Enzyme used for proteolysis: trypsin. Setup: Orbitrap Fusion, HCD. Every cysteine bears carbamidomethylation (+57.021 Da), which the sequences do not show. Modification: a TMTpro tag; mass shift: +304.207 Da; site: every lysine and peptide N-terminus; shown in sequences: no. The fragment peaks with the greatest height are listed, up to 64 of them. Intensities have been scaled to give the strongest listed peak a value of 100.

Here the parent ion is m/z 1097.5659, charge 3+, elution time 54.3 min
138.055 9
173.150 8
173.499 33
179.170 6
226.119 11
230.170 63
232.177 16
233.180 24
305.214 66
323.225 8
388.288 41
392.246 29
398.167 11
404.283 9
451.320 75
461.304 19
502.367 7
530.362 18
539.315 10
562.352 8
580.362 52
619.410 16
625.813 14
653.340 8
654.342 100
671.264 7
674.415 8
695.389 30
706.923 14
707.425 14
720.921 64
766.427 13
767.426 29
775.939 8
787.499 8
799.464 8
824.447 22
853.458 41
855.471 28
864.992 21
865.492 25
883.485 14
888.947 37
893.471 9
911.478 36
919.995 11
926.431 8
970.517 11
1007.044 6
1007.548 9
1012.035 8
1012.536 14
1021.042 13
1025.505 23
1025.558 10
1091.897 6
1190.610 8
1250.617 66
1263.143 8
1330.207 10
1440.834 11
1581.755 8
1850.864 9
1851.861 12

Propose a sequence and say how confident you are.
SFDLGSPKPGDETTPQGDSADEK - high

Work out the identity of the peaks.
226.119 PQ internal, 305.214 cleaved tag, 392.246 b1, 398.167 PQGD internal, 451.320 y1, 502.367 PK-28 internal, 530.362 PK internal, 539.315 b2, 562.352 y2-18, 580.362 y2, 625.813 y9^2+, 654.342 b3, 674.415 GSPK internal, 695.389 y3, 720.921 b8^2+, 766.427 y4, 767.426 b4, 799.464 PKPGD internal, 824.447 b5, 853.458 y5, 855.471 b11^2+, 883.485 a6, 893.471 b6-18, 911.478 b6, 919.995 b12^2+, 970.517 b13^2+, 1012.035 b14-18^2+, 1012.536 b14-17^2+, 1021.042 b14^2+, 1025.505 y7, 1091.897 precursor-17^3+, 1190.610 y17^2+, 1250.617 y9, 1263.143 b19^2+, 1440.834 b8, 1581.755 y12, 1850.864 y15, 1851.861 y15 isotope